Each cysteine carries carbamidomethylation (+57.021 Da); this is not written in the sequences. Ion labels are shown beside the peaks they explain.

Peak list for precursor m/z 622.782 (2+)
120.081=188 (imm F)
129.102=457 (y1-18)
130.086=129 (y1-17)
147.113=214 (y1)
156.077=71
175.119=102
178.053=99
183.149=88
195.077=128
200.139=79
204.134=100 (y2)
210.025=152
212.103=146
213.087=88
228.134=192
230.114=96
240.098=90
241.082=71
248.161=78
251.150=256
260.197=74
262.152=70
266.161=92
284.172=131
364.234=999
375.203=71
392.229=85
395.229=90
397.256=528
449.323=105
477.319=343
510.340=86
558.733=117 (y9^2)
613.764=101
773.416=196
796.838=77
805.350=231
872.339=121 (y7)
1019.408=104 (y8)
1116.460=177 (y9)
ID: KPFSCNFCGK [near certain, 99%]
Matched intensity: 24%; Backbone bonds with an ion: 5 of 9; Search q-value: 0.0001; From protein: Zinc finger protein 840 (ZNF840P, A6NDX5); Stretches of unproven order: S4-C8

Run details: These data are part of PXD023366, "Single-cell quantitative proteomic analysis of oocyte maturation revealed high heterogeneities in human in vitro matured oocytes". The biological source of the sample is Homo sapiens. The protease here was trypsin. For these measurements the instrument was Q Exactive HF and fragmentation was done by HCD.